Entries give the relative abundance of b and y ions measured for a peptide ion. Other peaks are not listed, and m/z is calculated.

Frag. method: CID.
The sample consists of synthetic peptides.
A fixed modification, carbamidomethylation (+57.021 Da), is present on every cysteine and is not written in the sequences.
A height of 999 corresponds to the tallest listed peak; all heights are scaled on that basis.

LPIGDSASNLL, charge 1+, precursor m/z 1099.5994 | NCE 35
359.229[6] y3
381.250[14] b4
446.261[9] y4
496.277[157] b5
517.298[15] y5
583.309[92] b6
604.330[24] y6
654.346[154] b7
719.357[16] y7
741.378[221] b8
776.378[62] y8
855.421[385] b9
889.463[62] y9
968.505[999] b10
986.515[235] y10

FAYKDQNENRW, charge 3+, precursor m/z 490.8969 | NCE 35
181.103[1] y2^2
205.097[8] y1
219.113[142] b2
238.124[1] y3^2
255.639[1] b4^2
302.646[2] y4^2
313.153[3] b5^2
359.667[6] y5^2
361.198[9] y2
377.182[7] b6^2
382.176[14] b3
423.696[10] y6^2
434.203[15] b7^2
475.241[95] y3
481.210[24] y7^2
498.725[3] b8^2
510.271[1] b4
545.257[69] y8^2
555.746[3] b9^2
604.284[46] y4
626.789[999] y9^2
633.797[39] b10^2
662.307[192] y10^2
718.327[15] y5
753.357[8] b6
846.385[3] y6
867.400[4] b7
961.412[7] y7
996.442[1] b8
1089.507[1] y8

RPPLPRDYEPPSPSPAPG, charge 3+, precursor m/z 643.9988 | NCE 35
244.129[2] y3
254.161[7] b2
281.179[1] b5^2
341.182[31] y4
351.214[1] b3
359.230[1] b6^2
416.743[2] b7^2
428.214[1] y5
464.298[1] b4
498.275[3] b8^2
525.267[33] y6
561.351[1] b5
562.796[40] b9^2
611.322[1] b10^2
612.299[5] y7
659.849[1] b11^2
703.365[92] b12^2
709.352[1] y8
717.452[1] b6
751.891[2] b13^2
790.391[1] y15^2
795.407[241] b14^2
806.404[16] y9
832.479[2] b7
838.918[2] y16^2
843.934[5] b15^2
879.452[999] b16^2
887.444[1] y17^2
935.447[1] y10
995.542[1] b8
1098.510[2] y11
1124.585[2] b9

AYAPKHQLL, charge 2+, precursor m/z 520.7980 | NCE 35
235.108[523] b2
245.186[237] y2
255.655[32] y4^2
266.150[24] b5^2
306.145[233] b3
368.229[377] y6^2
373.245[132] y3
398.709[328] b7^2
403.748[999] y7^2
485.279[249] y8^2
510.303[22] y4
531.293[6] b5
638.398[184] y5
668.352[106] b6
735.451[694] y6
796.410[331] b7
806.488[300] y7
909.494[109] b8

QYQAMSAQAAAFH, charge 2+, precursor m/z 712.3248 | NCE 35
374.182[175] y3
420.188[88] b3
445.219[339] y4
491.225[84] b4
516.257[502] y5
622.265[746] b5
644.315[458] y6
648.296[93] y12^2
802.384[999] y8
933.425[535] y9
979.430[55] b9
1004.462[86] y10
1050.467[94] b10
1132.520[172] y11
1268.573[291] b12